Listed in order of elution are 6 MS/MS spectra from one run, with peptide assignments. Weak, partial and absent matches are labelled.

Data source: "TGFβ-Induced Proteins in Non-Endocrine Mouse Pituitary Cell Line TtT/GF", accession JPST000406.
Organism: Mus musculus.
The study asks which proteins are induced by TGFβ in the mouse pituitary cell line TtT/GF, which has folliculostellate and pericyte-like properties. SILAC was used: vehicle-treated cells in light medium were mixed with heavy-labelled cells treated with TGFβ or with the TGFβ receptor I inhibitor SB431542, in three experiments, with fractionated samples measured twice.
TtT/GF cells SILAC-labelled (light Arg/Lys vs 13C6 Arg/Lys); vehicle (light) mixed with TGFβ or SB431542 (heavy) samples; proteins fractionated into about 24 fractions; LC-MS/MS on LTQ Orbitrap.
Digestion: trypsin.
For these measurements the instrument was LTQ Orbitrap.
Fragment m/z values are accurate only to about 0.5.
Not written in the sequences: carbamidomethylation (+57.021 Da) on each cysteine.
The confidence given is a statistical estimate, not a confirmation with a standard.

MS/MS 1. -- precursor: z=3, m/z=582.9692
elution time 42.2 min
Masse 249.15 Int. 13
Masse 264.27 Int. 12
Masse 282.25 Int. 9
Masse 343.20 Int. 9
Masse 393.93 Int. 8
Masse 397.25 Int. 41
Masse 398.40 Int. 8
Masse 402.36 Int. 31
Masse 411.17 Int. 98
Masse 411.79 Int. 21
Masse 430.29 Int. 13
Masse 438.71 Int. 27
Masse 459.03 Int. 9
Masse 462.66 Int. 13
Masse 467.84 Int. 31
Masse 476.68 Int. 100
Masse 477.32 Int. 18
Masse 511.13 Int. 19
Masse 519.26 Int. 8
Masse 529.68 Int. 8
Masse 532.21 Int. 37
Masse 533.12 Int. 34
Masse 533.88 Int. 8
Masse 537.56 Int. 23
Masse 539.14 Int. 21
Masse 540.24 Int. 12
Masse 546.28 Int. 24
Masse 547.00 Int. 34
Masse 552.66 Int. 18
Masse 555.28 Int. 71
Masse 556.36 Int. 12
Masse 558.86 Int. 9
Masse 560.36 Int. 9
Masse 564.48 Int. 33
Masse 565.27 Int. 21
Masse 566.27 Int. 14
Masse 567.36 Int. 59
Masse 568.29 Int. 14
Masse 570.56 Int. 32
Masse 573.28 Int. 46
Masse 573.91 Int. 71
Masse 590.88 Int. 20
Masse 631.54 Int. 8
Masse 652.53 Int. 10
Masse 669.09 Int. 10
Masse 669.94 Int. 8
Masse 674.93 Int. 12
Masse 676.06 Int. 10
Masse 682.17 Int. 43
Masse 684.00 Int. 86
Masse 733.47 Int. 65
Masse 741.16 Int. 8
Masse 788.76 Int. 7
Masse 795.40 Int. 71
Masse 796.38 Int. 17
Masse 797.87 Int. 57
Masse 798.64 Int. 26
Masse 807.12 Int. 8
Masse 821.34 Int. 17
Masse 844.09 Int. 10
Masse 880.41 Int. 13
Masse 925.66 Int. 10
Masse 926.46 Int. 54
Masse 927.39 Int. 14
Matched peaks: 282.25 is y2; 402.36 is b6-H2O 2+; 411.17 is b6 2+; 467.84 is b7-H2O 2+; 476.68 is b7 2+; 532.21 is y8 2+; 555.28 is b4; 556.36 is b4 iso1; 567.36 is y4; 568.29 is y4 iso1; 590.88 is b9 2+; 674.93 is b10-H2O 2+; 682.17 is y5; 684.00 is b10 2+; 733.47 is b11 2+; 788.76 is b12-H2O 2+; 795.40 is y6; 796.38 is y6 iso1; 797.87 is b12 2+; 821.34 is b6; 926.46 is y7; 927.39 is y7 iso1
Putative peptide: R(+6)K(+6)EEEHMIDWVEK(+6) - firm, 99%
Protein: ATP synthase peripheral stalk subunit b, mitochondrial (Atp5pb, Q9CQQ7); Protein positions: 209-221; Protein's organism: Mus musculus

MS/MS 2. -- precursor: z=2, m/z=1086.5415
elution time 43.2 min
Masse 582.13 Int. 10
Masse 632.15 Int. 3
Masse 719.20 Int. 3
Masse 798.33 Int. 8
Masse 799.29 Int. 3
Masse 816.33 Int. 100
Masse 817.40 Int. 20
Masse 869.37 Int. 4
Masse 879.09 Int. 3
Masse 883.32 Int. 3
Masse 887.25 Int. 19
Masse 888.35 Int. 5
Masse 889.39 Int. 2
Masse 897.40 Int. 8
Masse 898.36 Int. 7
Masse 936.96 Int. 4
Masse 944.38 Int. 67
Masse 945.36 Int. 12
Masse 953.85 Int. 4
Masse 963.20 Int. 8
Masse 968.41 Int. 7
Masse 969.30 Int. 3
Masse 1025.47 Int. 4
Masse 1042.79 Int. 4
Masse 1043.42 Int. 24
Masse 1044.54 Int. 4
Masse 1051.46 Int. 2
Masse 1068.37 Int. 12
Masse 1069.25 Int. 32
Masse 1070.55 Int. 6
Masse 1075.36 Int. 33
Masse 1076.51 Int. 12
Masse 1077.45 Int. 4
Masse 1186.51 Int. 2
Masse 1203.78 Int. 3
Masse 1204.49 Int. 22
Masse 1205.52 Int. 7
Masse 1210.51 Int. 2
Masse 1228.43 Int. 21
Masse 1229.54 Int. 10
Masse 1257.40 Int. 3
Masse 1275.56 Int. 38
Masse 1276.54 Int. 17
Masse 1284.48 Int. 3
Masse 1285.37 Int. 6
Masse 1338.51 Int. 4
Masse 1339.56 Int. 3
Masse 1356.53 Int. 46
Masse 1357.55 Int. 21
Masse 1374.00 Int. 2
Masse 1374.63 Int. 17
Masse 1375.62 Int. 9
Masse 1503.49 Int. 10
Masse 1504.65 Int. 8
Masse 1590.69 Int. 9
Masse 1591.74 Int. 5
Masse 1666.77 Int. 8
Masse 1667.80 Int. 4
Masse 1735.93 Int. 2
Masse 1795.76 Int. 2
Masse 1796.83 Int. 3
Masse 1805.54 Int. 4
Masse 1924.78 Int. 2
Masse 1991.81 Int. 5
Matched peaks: 582.13 is y6; 719.20 is y7; 816.33 is y8; 817.40 is y8 iso1; 887.25 is y9; 888.35 is y9 iso1; 897.40 is b7; 944.38 is y10; 945.36 is y10 iso1; 963.20 is y18 2+; 968.41 is b8; 969.30 is b8 iso1; 1075.36 is y11; 1076.51 is y11 iso1; 1186.51 is y12-H2O; 1204.49 is y12; 1205.52 is y12 iso1; 1210.51 is b10-H2O; 1228.43 is b10; 1229.54 is b10 iso1; 1275.56 is y13; 1276.54 is y13 iso1; 1285.37 is b11; 1338.51 is b12-H2O; 1356.53 is b12; 1357.55 is b12 iso1; 1374.63 is y14; 1375.62 is y14 iso1; 1503.49 is y15; 1504.65 is y15 iso1; 1590.69 is b14; 1591.74 is b14 iso1; 1666.77 is y16; 1667.80 is y16 iso1; 1795.76 is y17; 1805.54 is b17; 1924.78 is y18; 1991.81 is b19
Putative peptide: IK(+6)EEYEVAEMGAPHGSASVR(+6) - firm, 99%
Protein: Interferon-induced transmembrane protein 3 (Ifitm3, Q9CQW9); Protein positions: 23-42; Protein's organism: Mus musculus

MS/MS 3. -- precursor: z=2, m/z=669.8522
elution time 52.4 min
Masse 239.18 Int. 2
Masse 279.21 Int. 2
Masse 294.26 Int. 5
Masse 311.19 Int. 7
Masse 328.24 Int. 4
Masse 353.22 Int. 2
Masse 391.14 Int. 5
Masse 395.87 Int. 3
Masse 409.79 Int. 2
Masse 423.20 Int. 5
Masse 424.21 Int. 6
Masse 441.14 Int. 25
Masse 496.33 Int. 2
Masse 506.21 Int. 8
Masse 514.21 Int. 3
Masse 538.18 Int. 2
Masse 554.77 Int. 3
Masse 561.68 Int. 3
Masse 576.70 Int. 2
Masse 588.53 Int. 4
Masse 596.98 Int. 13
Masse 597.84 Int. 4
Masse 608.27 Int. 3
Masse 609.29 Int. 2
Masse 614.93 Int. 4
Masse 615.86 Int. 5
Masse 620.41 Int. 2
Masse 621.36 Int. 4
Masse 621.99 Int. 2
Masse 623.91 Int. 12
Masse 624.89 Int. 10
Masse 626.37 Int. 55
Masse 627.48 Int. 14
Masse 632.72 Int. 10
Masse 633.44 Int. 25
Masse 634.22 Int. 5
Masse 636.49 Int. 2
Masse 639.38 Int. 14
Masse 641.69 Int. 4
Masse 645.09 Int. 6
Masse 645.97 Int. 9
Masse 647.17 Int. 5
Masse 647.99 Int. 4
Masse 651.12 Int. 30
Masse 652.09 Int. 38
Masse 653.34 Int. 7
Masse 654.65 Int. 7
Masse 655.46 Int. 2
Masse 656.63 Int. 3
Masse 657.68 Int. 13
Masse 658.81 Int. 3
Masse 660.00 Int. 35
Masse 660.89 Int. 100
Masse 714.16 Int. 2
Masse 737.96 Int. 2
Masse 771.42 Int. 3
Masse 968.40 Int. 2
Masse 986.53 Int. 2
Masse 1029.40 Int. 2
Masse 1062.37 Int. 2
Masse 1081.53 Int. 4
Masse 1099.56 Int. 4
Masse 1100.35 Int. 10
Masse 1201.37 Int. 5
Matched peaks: 239.18 is b2; 353.22 is y3; 506.21 is y9-H2O 2+; 608.27 is y6; 660.89 is parent-H2O 2+; 771.42 is y7; 968.40 is b9-H2O; 986.53 is b9; 1081.53 is b10-H2O; 1099.56 is b10; 1100.35 is y10
Putative peptide: HTAEEYAALLSK(+6) - fair, 70%

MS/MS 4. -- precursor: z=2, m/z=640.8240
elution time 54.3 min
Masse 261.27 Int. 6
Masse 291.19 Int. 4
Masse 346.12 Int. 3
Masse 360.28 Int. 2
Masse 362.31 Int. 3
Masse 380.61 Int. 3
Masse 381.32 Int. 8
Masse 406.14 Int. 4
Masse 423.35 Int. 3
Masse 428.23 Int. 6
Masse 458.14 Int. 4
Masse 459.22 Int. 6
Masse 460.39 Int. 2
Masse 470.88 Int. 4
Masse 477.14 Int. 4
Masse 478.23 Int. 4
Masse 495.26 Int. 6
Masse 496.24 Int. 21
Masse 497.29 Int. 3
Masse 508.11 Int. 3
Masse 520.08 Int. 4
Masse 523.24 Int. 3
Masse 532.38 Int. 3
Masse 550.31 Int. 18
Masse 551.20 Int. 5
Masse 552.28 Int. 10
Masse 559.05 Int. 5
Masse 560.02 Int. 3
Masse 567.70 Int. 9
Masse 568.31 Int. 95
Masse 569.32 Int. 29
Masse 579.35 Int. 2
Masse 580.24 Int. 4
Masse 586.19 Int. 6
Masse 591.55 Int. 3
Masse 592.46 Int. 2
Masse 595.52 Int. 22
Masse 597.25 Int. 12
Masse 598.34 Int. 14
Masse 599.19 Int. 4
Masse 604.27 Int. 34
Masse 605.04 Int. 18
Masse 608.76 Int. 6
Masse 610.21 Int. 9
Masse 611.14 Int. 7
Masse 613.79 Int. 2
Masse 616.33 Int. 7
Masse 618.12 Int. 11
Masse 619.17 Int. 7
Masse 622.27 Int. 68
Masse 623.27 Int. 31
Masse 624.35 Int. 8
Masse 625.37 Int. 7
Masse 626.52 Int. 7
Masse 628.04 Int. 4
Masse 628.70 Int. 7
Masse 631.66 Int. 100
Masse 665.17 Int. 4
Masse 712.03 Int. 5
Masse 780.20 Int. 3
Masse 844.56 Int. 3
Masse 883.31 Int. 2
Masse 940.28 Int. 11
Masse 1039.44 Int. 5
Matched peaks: 381.32 is y3; 478.23 is y4-NH3; 495.26 is y4; 552.28 is y5; 598.34 is b5-H2O; 616.33 is b5; 631.66 is parent-H2O 2+; 940.28 is y8; 1039.44 is y9
Putative peptide: QLVCDLGNPMK(+6) - firm, 99%
Protein: Integrin alpha-5 (Itga5, P11688); Protein positions: 731-741; Protein's organism: Mus musculus

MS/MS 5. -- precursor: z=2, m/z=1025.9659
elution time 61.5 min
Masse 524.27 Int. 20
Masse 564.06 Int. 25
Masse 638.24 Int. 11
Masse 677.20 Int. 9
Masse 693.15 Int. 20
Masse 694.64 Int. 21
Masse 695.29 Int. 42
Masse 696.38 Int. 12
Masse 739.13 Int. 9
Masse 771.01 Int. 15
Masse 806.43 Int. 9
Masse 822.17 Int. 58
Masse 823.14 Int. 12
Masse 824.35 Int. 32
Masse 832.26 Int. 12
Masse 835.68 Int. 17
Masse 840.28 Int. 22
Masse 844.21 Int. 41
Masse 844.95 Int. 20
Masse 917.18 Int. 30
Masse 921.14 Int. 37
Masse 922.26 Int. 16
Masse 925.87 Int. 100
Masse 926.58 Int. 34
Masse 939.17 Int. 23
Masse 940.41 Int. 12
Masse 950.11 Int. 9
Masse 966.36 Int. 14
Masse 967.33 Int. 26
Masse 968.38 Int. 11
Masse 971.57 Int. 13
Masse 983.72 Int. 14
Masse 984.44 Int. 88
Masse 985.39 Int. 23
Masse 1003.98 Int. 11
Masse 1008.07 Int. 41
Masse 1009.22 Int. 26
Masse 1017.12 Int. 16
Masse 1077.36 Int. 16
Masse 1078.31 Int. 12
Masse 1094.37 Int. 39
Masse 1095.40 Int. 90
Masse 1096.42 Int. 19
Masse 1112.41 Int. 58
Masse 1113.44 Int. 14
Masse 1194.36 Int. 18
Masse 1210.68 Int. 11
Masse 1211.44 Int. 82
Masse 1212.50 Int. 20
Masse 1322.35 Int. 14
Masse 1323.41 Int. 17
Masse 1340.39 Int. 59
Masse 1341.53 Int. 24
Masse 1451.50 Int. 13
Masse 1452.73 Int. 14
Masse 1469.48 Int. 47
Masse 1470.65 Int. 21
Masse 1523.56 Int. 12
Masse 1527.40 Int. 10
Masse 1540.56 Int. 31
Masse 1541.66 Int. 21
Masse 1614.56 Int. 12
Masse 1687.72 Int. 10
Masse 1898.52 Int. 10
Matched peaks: 524.27 is y4; 638.24 is y5; 677.20 is y6-H2O; 693.15 is b6-H2O; 695.29 is y6; 696.38 is y6 iso1; 771.01 is y13 2+; 822.17 is b7-H2O; 823.14 is b7-H2O iso1; 824.35 is y7; 840.28 is b7; 844.21 is y14 2+; 925.87 is y15 2+; 966.36 is y8-H2O or y16-H2O 2+; 967.33 is y8-NH3; 968.38 is y8-NH3 iso1; 984.44 is y8; 985.39 is y8 iso1; 1017.12 is parent-H2O 2+; 1095.40 is y9-NH3; 1096.42 is y9-NH3 iso1; 1112.41 is y9; 1113.44 is y9 iso1; 1211.44 is y10; 1212.50 is y10 iso1; 1340.39 is y11; 1341.53 is y11 iso1; 1451.50 is y12-H2O; 1469.48 is y12; 1470.65 is y12 iso1; 1523.56 is y13-NH3; 1527.40 is b13; 1540.56 is y13; 1541.66 is y13 iso1; 1614.56 is b14; 1687.72 is y14
Putative peptide: TVYFAEEVQCEGNSFHK(+6) - firm, 99%
Protein: Cysteine and glycine-rich protein 1 (Csrp1, P97315); Protein positions: 16-32; Protein's organism: Mus musculus

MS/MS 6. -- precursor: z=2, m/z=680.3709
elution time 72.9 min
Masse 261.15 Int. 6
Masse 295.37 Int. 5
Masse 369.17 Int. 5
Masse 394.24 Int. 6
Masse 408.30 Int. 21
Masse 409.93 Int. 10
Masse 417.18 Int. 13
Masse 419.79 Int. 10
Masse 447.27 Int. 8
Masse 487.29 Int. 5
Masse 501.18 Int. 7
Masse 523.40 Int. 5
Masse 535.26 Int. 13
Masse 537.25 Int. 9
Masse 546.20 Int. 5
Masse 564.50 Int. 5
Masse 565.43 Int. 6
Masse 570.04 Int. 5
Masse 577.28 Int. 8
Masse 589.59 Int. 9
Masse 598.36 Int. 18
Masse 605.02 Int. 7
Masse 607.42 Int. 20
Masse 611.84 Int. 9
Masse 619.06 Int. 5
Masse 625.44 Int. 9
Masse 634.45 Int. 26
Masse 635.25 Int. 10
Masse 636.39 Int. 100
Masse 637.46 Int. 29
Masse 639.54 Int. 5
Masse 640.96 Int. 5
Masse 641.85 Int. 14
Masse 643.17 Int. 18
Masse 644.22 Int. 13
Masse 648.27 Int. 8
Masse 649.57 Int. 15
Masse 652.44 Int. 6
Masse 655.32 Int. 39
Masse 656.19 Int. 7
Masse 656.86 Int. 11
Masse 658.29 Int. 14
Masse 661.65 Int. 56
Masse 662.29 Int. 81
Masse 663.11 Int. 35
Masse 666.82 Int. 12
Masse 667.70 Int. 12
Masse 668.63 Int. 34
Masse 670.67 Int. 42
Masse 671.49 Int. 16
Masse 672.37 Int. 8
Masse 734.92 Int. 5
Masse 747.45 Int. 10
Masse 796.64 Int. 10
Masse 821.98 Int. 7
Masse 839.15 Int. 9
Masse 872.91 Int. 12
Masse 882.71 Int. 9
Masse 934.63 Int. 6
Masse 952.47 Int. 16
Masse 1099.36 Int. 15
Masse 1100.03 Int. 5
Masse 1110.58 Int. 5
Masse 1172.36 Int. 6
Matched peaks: 261.15 is b2; 295.37 is y2; 408.30 is y3; 546.20 is b5-H2O; 564.50 is b5; 668.63 is y5; 796.64 is y6; 934.63 is b8-H2O; 952.47 is b8; 1099.36 is y9
Putative peptide: FIDTSQFILNR(+6) - tentative, 60%